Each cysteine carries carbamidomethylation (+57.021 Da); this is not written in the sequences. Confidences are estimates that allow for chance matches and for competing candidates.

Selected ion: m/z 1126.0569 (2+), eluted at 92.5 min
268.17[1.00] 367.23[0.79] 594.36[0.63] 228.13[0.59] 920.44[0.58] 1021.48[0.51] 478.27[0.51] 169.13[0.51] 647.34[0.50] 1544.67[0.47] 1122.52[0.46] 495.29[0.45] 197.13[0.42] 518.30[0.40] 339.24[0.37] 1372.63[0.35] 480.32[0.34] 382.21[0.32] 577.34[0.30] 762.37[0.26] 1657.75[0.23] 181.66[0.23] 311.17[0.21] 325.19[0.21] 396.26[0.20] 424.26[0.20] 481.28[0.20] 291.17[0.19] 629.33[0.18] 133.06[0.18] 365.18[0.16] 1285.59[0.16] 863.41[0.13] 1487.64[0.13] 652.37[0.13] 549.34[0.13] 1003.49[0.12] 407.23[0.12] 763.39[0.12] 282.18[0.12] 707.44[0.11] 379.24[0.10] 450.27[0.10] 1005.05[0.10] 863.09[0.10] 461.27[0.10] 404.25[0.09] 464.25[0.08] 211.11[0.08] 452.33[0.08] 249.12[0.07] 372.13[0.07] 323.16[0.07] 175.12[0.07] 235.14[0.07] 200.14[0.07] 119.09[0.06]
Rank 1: LNPVAVIGDSYTTGTDEGGLGSK
How sure: confident
Mods: none
Molecular formula: C96H155N25O37
Calculated mass: 2250.1016 Da
Precursor error: -1.0 ppm
Intensity explained: 81%
Cleavages seen: 19 of 22
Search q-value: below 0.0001
Source protein: GDSL lipase Rv0518 (Rv0518, O33363)
Location: 37-59
Taxon: Mycobacterium tuberculosis
Neutral mass: 2250.099 Da
Fragment annotation: int PV-CO (169.13) | int PV (197.13) | a2 (200.14) | b2-NH3 (211.11) | b2 (228.13) | int PVA (268.17) | y3 (291.17) | int NPV (311.17) | b3 (325.19) | int PVAV (367.23) | int NPVA (382.21) | a4 (396.26) | y4 (404.25) | b4-NH3 (407.23) | b4 (424.26) | y5 (461.27) | b5-NH3 (478.27) | int PVAVI (480.32) | b5 (495.29) | y6 (518.30) | b6-NH3 (577.34) | b6 (594.36) | y7-H2O (629.33) | y7 (647.34) | b7 (707.44) | y8 (762.37) | y9 (863.41) | y10 (920.44) | y11 (1021.48) | y12 (1122.52) | y13 (1285.59) | y14 (1372.63) | y15 (1487.64) | y16 (1544.67) | y17 (1657.75)

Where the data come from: The sample was obtained from Mycobacterium tuberculosis H37Rv. Proteins were digested with trypsin. Instrument for these spectra: Orbitrap Eclipse.